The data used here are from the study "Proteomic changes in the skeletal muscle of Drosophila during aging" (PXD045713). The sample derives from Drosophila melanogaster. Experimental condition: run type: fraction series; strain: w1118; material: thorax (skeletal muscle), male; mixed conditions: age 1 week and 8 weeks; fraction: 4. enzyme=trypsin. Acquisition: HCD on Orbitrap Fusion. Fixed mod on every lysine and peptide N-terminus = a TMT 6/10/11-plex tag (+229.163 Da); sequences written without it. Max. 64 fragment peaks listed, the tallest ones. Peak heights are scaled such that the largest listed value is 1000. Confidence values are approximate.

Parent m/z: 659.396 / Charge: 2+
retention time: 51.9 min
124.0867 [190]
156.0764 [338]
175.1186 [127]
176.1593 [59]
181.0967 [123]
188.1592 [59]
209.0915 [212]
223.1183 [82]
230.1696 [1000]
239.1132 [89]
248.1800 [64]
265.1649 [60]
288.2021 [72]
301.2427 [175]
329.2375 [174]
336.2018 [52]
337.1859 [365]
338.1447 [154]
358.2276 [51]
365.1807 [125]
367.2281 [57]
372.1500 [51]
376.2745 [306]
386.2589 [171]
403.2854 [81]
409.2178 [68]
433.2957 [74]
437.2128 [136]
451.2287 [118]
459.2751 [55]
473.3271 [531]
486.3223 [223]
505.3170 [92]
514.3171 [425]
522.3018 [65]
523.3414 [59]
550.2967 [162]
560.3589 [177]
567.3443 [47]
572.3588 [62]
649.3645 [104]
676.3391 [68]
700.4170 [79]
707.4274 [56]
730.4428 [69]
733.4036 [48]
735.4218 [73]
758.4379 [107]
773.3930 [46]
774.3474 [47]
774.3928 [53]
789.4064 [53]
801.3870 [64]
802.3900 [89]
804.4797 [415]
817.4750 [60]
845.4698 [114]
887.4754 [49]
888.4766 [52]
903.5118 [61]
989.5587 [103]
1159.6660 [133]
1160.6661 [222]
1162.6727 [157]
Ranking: {"VGQPFSPK": "confident"}
Modified residues: only the fixed ones
Molecular formula: C56[13C]8H102N12[15N]2O15
Share of listed intensity explained: 46%
Backbone bonds with an ion: 7 of 7
Source protein: Ankyrin repeat and LEM domain-containing protein 2 homolog (Ankle2, Q8MQX9)
Position in protein: 418-425
Protein's organism: Drosophila melanogaster
Observed mass: 1316.777 Da
Stretches of unproven order: none
Matched peaks: 376.2745 is y1, 473.3271 is y2, 560.3589 is y3, 707.4274 is y4, 804.4797 is y5, 989.5587 is y7, 329.2375 is b1, 386.2589 is b2, 514.3171 is b3, 758.4379 is b5, 845.4698 is b6, 301.2427 is a1, 486.3223 is a3, 730.4428 is a5, 817.4750 is a6, 230.1696 is whole tag